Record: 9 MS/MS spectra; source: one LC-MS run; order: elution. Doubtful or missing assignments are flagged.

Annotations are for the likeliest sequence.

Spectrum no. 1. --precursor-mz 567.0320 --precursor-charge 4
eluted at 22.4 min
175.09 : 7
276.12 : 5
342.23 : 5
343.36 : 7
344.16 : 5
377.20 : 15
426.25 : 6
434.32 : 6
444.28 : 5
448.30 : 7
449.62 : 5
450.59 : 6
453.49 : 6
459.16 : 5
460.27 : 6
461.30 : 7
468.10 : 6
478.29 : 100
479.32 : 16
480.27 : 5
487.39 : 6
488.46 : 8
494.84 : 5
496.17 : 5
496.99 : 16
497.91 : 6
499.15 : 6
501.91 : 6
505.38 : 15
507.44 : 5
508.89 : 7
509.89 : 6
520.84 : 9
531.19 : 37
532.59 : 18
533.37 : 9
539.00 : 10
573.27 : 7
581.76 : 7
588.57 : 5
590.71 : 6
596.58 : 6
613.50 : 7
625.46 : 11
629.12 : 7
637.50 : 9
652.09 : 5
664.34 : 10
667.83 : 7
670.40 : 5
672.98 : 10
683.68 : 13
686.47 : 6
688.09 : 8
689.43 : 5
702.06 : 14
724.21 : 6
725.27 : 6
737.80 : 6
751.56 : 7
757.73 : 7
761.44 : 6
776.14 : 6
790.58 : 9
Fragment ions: none
Possible identities: unidentified

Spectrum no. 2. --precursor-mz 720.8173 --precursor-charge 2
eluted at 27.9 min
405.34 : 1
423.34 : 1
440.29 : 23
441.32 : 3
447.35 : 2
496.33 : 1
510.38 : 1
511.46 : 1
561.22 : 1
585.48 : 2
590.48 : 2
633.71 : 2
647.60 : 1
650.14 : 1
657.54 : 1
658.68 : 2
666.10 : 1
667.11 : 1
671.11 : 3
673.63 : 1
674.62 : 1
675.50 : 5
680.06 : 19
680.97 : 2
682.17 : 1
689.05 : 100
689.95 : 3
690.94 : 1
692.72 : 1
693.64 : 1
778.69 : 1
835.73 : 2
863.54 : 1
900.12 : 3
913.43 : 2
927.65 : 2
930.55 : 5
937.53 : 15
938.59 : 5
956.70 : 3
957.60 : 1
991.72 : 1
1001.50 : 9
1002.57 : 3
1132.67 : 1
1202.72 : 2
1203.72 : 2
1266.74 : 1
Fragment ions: none
Possible identities: unidentified

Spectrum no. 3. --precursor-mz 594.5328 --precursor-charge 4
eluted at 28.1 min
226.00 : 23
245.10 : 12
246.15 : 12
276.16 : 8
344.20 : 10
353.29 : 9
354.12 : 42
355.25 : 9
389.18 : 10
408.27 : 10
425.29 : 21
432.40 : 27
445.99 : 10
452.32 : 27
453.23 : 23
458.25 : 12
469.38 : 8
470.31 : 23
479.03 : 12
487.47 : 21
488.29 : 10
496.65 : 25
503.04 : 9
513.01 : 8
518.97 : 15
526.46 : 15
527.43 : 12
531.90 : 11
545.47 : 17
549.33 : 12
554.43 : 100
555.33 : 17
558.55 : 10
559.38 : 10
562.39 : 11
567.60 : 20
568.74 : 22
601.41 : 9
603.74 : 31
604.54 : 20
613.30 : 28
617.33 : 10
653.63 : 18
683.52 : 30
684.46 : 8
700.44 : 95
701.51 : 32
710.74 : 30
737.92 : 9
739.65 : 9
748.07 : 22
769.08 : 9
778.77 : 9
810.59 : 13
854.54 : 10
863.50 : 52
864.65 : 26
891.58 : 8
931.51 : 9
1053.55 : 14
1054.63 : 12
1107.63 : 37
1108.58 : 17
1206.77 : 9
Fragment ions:
276.16  y2 +EK
389.18  y3 +L
526.46  y4 +H
613.30  y5 +S
700.44  y6 +S
863.50  y7 +Y
432.40  y7++
1107.63  y9 +N[Deamidated]E
554.43  y9++
1206.77  y10 +V
603.74  y10++
653.63  y11++ +V
710.74  y12++ +N
470.31  b4
479.03  b8++
354.12  b3-NH3
452.32  b4-H2O
1053.55  b9-NH3
683.52  b12-H2O++
748.07  b13-H2O++
355.25  b3-NH3 iso1
701.51  y6 iso1
864.65  y7 iso1
1054.63  b9-NH3 iso1
1108.58  y9 iso1
Possible identities:
* QNQVKDNENVVN[Deamidated]EYSSHLEK	near certain
PTMs: deamidation on N12; Molecular formula: C99H155N29O39; Intensity explained: 59%; Bond coverage: 11 of 19

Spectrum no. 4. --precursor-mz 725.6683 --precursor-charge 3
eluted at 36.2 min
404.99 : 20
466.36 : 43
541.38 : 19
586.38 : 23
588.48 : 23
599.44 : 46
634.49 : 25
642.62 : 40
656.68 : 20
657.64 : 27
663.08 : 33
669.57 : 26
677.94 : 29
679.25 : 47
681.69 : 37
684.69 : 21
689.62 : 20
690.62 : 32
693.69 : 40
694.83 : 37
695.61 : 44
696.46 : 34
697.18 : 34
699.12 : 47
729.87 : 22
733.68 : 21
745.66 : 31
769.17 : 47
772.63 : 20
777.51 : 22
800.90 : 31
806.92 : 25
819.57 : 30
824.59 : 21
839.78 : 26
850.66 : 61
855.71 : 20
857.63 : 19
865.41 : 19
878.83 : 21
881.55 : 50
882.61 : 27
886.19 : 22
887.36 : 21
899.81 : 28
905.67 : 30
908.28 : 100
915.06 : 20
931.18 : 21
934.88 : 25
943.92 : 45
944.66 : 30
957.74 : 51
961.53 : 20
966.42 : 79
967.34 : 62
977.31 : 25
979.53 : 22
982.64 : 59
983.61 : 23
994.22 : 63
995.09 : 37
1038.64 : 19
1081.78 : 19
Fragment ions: none
Possible identities: no confident match

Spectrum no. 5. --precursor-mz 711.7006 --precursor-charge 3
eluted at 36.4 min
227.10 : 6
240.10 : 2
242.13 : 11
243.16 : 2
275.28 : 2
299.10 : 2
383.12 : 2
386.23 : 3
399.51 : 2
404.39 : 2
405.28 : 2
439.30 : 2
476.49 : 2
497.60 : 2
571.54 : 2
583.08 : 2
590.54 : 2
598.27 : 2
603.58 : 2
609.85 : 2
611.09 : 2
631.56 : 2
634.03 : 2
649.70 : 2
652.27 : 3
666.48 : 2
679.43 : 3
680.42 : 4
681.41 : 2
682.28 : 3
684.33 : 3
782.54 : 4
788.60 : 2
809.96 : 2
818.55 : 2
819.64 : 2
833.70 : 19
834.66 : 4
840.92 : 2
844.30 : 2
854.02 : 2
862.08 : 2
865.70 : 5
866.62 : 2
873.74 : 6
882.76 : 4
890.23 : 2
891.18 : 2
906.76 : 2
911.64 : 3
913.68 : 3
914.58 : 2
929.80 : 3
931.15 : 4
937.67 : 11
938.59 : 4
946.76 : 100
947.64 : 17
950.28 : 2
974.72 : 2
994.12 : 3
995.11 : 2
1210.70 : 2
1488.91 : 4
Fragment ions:
275.28  y2 +KK
404.39  y3 +E
833.70  y14++
946.76  y16++ +PE
631.56  y16+++
242.13  b2 +LK
680.42  b6
929.80  b16++
994.12  b17++ +K
386.23  y3-H2O
937.67  y16-H2O++
681.41  b6 iso1
Possible identities:
* LKPEPDTLC[Propionamide]AEFKADEKK	long shot

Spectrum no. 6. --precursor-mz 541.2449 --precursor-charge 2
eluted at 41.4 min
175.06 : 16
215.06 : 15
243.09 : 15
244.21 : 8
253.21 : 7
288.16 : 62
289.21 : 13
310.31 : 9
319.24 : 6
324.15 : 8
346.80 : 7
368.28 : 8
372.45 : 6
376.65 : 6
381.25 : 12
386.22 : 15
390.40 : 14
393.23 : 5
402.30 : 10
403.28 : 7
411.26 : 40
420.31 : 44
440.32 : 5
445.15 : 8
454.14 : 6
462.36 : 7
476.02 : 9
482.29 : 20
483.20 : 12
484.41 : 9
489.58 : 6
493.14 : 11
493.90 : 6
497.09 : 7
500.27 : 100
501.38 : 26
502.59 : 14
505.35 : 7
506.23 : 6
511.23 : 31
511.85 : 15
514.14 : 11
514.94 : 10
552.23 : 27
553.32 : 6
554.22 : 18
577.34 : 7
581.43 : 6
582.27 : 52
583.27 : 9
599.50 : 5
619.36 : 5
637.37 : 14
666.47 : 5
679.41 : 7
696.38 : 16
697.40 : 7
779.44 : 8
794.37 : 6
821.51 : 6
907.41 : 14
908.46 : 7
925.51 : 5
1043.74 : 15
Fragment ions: none
Possible identities: unassigned

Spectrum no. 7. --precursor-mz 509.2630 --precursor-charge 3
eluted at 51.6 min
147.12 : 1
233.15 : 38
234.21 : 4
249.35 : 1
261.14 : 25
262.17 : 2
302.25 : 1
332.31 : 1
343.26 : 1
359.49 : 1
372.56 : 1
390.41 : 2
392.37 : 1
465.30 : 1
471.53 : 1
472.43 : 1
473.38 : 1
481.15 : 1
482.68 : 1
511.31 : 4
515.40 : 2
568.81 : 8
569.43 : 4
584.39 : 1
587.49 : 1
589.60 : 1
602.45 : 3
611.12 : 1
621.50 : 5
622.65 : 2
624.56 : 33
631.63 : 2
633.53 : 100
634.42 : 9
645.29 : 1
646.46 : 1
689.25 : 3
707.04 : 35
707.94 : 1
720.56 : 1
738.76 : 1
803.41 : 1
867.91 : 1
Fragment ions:
621.50  y5
511.31  y9++
568.81  y10++ +N[Deamidated]
633.53  y11++ +E
707.04  y12++ +F
261.14  b2 +IF
624.56  y11-H2O++
233.15  a2
622.65  y5 iso1
Possible identities:
* IFEN[Deamidated]GPFVSC[Carbamidomethyl]VKK	near certain
PTMs: deamidation on N4 and carbamidomethylation on C10; Molecular formula: C70H108N16O20S; Intensity explained: 80%; Bond coverage: 5 of 12

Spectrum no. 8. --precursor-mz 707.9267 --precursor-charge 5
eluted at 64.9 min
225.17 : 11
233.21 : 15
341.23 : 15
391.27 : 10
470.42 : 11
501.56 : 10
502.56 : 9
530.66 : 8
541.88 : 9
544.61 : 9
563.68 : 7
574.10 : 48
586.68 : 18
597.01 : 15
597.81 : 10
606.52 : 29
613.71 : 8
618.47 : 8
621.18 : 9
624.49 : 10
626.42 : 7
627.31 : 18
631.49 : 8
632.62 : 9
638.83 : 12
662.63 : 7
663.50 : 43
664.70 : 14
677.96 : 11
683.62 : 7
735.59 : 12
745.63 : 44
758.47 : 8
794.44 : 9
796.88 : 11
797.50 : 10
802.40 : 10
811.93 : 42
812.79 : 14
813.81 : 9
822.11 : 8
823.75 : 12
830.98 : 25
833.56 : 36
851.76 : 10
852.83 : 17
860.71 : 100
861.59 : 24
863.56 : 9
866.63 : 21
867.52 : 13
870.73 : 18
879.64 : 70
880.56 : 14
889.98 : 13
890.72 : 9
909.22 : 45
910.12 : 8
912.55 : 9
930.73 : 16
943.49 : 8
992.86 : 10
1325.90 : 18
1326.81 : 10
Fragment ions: none
Possible identities: no reliable match

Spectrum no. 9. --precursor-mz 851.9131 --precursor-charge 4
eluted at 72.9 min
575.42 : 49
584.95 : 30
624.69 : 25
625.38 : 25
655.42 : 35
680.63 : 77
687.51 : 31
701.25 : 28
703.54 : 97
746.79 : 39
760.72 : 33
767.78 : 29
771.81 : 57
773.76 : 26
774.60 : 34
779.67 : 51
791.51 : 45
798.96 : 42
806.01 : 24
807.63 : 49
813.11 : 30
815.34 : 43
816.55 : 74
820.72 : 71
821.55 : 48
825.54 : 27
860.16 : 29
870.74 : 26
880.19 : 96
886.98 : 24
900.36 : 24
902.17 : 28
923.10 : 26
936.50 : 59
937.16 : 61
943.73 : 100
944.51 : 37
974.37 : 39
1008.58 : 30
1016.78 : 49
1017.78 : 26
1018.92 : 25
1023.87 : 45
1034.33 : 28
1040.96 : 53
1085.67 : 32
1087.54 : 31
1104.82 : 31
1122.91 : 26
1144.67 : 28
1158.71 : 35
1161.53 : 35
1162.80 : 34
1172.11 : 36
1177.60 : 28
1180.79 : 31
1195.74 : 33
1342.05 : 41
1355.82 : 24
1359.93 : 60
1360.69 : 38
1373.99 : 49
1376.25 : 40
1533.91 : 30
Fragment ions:
575.42  y5
703.54  y6 +Q
816.55  y7 +L
1104.82  y9 +C[Carbamidomethyl]Q
1161.53  y10 +G
1359.93  y12 +PT
1533.91  y13 +C[Propionamide]
902.17  y16++ +GVL
1162.80  b11
880.19  b17++
1023.87  b19++ +LC[Propionamide]
1122.91  b21++ +PT
767.78  y13++ or b22+++
936.50  b18++ or b9-H2O
1144.67  y10-NH3 or b11-H2O
Possible identities:
* KPPDADGC[Carbamidomethyl]LHADPDLGVLC[Propionamide]PTGC[Carbamidomethyl]QLQDTLVK	toss-up

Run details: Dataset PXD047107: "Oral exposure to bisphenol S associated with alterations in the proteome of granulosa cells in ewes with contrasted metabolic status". The biological material was derived from Ovis aries. The sample: strain: Ile-de-France; material: granulosa cells from preovulatory follicles; fraction: gel band 1. Proteins were cut into peptides with trypsin. Acquired on LTQ Orbitrap Velos. The fragment scans are low resolution (about ±0.5 m/z).